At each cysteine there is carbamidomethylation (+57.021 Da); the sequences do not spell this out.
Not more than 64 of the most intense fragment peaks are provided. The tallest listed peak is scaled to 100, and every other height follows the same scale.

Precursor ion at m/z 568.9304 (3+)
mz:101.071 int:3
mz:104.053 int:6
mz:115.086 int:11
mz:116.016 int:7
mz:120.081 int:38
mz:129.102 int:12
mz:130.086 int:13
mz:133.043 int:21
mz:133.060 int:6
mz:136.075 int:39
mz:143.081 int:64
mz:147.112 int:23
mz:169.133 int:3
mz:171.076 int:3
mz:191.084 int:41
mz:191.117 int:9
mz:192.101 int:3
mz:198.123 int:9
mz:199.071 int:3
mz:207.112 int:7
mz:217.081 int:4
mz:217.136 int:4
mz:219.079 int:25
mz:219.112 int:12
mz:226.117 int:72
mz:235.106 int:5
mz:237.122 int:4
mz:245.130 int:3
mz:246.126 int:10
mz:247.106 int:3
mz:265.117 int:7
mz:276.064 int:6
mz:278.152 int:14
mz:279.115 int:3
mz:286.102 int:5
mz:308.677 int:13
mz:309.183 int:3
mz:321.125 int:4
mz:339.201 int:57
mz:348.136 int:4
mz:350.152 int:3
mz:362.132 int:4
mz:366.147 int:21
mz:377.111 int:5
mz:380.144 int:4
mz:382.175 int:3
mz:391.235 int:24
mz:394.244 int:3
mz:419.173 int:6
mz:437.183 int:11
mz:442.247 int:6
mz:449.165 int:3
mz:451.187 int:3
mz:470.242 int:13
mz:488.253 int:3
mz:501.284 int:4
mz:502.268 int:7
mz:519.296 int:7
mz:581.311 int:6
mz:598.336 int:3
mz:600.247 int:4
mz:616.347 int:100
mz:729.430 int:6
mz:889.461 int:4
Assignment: SMFAYTDCIPQLMK
Estimated probability: 99%
PTMs: only the fixed ones; Formula: C75H117N17O22S3; Calculated mass: 1703.7721 Da; Protein: Kinesin-associated protein 3 (Kifap3, P70188); Residues: 418-431; Protein's organism: Mus musculus; Observed mass: 1703.769 Da; Order not fixed by the main ion series: S1-M2, T6-D7
Fragment ions:
101.071 imm Q
104.053 imm M
120.081 imm F
129.102 y1-H2O
130.086 y1-NH3
133.043 imm C(cam)
136.075 imm Y
147.112 y1
191.084 a2
191.117 internal FA-CO
198.123 internal PQ-CO
199.071 internal TD-H2O
207.112 internal AY-CO
217.081 internal TD
217.136 internal LM-CO
219.079 b2
219.112 internal FA
226.117 internal PQ
235.106 internal AY
237.122 internal YT-CO
245.130 internal LM
247.106 internal YT-H2O
265.117 internal YT
276.064 internal DC
278.152 y2
279.115 internal MF
308.677 y5^2
339.201 internal IPQ
348.136 b3-H2O
350.152 internal MFA
362.132 internal YTD-H2O
366.147 b3
377.111 internal TDC
380.144 internal YTD
382.175 internal FAY
391.235 y3
419.173 b4-H2O
437.183 b4
470.242 internal PQLM
501.284 y4-H2O
502.268 y4-NH3
519.296 y4
600.247 b5
616.347 y5
729.430 y6
889.461 y7

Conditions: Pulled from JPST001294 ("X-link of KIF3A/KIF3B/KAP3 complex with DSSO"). Sample species: Mus musculus. Sample conditions: material: purified KIF3A/KIF3B/KAP3 protein complex; treatment: cross-linked with DSSO. Digestion of the proteins employed trypsin. Note that the data were acquired on Q Exactive with HCD fragmentation.